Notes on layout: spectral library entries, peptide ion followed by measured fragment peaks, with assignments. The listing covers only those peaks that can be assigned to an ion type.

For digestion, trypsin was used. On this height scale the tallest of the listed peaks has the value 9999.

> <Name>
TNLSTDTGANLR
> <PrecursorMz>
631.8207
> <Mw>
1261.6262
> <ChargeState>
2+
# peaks
175.119:1173 = y1
216.098:7705 = b2
329.184:1220 = b3
530.311:1237 = y5
746.381:3182 = y7
847.428:5517 = y8
916.443:857 = y9-H2O
934.460:9999 = y9
1047.543:4326 = y10
$$$$
Estimated confidence: 0.99

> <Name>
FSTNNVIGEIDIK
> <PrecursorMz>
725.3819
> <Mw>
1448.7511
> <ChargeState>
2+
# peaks
120.081:4265 = F immonium
130.084:572 = y1-NH3
147.112:1755 = y1
187.072:441 = internal GE
207.113:1747 = a2
217.097:1172 = b2-H2O
235.111:1185 = b2
260.197:2739 = y2
285.119:198 = internal STN-H2O
303.131:155 = internal STN
318.145:881 = b3-H2O
328.162:677 = internal NNV
330.141:762 = internal TNN
342.203:184 = internal IDI
357.213:178 = y3-H2O
375.223:1842 = y3
415.183:1780 = internal GEID
429.209:561 = internal TNNV
488.311:1340 = y4
547.214:1219 = b5-NH3
564.240:556 = b5
646.278:598 = b6-NH3
663.310:721 = b6
674.371:6923 = y6
787.456:9999 = y7
886.526:2756 = y8
983.539:325 = y9-NH3
1000.565:2055 = y9
1097.579:347 = y10-NH3
1114.611:1533 = y10
1215.660:950 = y11
1302.692:593 = y12
$$$$
Estimated confidence: 0.99

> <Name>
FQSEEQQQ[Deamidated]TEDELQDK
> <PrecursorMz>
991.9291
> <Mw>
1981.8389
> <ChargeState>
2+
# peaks
120.081:9999 = F immonium
189.087:653 = internal SE-CO
217.082:1302 = internal SE
248.139:503 = a2
259.109:2563 = b2-NH3
262.138:5703 = y2
276.135:7514 = b2
328.115:710 = internal SEE-H2O
346.125:1701 = internal SEE
358.162:460 = internal DEL
363.166:2057 = b3
373.172:1960 = y3-NH3
390.196:2649 = y3
486.219:512 = internal DELQ
492.208:1011 = b4
503.283:4196 = y4
603.239:1572 = b5-H2O
614.311:898 = y5-H2O
621.251:1124 = b5
632.325:5693 = y5
747.350:8061 = y6
858.375:1517 = y7-H2O
876.392:4245 = y7
959.423:1084 = y8-H2O
977.442:7319 = y8
988.396:790 = b8-H2O
1088.471:3340 = y9-H2O
1106.486:3996 = y9
1216.530:3928 = y10-H2O
1234.549:2593 = y10
1344.586:2746 = y11-H2O
1362.607:1981 = y11
1491.649:2195 = y12
1689.715:861 = y14-H2O
1707.717:2805 = y14
$$$$
Estimated confidence: 0.95